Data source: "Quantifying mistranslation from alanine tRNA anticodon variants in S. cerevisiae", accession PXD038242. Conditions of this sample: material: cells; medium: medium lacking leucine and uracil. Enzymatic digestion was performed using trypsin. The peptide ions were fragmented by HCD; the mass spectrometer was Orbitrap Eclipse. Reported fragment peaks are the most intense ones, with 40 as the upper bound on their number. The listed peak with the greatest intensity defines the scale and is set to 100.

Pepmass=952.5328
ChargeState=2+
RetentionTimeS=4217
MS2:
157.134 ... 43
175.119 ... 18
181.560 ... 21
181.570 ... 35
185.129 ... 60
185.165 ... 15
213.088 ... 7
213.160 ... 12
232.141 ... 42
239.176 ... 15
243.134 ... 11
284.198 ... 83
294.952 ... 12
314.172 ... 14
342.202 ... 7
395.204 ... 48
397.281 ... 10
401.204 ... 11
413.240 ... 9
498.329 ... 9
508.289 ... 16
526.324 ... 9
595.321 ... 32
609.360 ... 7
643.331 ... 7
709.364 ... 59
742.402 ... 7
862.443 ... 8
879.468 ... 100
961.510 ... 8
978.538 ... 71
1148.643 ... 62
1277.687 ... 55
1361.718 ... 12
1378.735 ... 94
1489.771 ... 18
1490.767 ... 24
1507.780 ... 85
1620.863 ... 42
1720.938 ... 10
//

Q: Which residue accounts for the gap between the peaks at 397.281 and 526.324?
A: Taking the difference yields 129.043, in agreement with glutamate (E), residue mass 129.043.

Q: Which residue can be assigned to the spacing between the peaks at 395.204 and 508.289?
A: Observed 113.085, residue mass 113.084, matched to leucine or isoleucine (L/I).

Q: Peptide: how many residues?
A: Its length is 16 residues.

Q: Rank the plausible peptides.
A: ALVLETEK(+42.01)VK(+42.01)NSIYGR
Probability: 0.90

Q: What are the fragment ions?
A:
| m/z | ion |
|---|---|
| 175.119 | y(1) |
| 232.141 | y(2) |
| 395.204 | y(3) |
| 508.289 | y(4) |
| 595.321 | y(5) |
| 709.364 | y(6) |
| 879.468 | y(7) |
| 978.538 | y(8) |
| 1148.643 | y(9) |
| 1277.687 | y(10) |
| 1378.735 | y(11) |
| 1507.780 | y(12) |
| 1620.863 | y(13) |
| 185.129 | b(2) |
| 284.198 | b(3) |
| 397.281 | b(4) |
| 526.324 | b(5) |
| 862.443 | y(7)-17 |
| 961.510 | y(8)-17 |
| 1361.718 | y(11)-17 |
| 1489.771 | y(12)-18 |
| 609.360 | b(6)-18 |
| 157.134 | a(2) |
| 498.329 | a(5) |
| 185.165 | int(LV-28) |
| 213.160 | int(LV) |
| 243.134 | int(LE) |
| 342.202 | int(VLE) |
| 401.204 | int(TEK(+42.01)) |
| 1490.767 | y(12)-18 13C |

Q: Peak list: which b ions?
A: b2, b3, b4 and b5.